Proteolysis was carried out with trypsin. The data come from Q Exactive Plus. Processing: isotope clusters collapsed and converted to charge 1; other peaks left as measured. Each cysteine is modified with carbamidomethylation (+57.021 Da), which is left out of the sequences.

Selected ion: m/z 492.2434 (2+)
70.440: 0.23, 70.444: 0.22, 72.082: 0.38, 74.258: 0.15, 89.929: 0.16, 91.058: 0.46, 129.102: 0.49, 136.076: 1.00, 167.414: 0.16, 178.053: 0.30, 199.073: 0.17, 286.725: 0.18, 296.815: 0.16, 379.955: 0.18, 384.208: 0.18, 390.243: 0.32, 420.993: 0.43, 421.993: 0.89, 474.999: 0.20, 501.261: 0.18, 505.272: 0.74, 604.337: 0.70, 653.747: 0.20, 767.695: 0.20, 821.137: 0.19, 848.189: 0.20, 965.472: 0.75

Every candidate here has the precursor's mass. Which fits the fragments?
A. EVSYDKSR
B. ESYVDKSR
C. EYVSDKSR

Chosen: B (ESYVDKSR). Counting the matched b and y ions gives 2 for A, 4 for B and 2 for C.

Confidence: very strong, 99%
Annotation: 72.082 imm V, 136.076 imm Y, 199.073 b2-H2O, 384.208 y6++, 390.243 y3, 505.272 y4, 604.337 y5